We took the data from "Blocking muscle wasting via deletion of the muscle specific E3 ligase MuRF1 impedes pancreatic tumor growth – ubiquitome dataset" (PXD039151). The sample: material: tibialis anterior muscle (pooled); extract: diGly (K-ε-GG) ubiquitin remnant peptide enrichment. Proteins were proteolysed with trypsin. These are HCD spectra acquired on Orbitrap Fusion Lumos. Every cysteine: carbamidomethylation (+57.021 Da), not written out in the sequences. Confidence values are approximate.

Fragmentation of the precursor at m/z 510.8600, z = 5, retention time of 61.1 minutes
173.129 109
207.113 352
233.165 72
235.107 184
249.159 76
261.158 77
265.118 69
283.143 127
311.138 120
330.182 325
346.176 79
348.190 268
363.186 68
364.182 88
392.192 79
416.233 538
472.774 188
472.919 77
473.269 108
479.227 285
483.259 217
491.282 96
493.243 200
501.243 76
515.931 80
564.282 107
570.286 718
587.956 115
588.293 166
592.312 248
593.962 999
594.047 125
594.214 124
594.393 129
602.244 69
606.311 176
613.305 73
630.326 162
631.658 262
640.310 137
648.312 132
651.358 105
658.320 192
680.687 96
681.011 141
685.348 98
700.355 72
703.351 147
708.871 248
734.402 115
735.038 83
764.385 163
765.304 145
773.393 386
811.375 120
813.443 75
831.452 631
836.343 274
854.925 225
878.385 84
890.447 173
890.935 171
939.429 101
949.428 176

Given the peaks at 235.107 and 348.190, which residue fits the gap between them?
The distance between the peaks is 113.083, which fits the residue mass of leucine or isoleucine (L/I), 113.084.

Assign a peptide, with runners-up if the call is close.
FSLYFLAYEDKNDIPKDKSEK
Estimated probability: 0.99

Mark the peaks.
y3 +SEK = 363.19, y4 +K = 491.28, y5 +D = 606.31, y6 +K = 734.40, y7 +P = 831.45, y7^2 = 416.23, y8^2 +I = 472.77, y11^2 +KND = 651.36, y12^2 +D = 708.87, y12^3 = 472.92, y13^2 +E = 773.39, y13^3 = 515.93, y14^2 +Y = 854.93, y14^3 = 570.29, y15^2 +A = 890.45, y15^3 = 593.96, y16^3 +L = 631.66, y17^3 +F = 680.69, y18^3 +Y = 735.04, b2 +FS = 235.11, b3 +L = 348.19, b5 +YF = 658.32, y4-H2O = 473.27, y5-H2O = 588.29, y7-H2O = 813.44, y12-NH3^2 = 700.36, y13-H2O^2 = 764.39, b3-H2O = 330.18, b4-H2O = 493.24, b5-H2O = 640.31, a2 = 207.11, a5 = 630.33, internal-YF-CO = 283.14, internal-YF = 311.14, internal-PKDKSE = 685.35

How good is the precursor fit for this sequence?
By calculation the m/z is 510.8611, which means an error of -2.1 ppm.

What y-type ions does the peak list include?
y3, y4, y5, y6, y7, y8, y11, y12, y13, y14, y15, y16, y17 and y18.

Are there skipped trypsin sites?
3; cleavage was missed after K11, K16 and K18.

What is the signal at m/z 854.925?
At m/z 854.925: y14^2, corresponding to the last 14 residues (YEDKNDIPKDKSEK), charge 2+.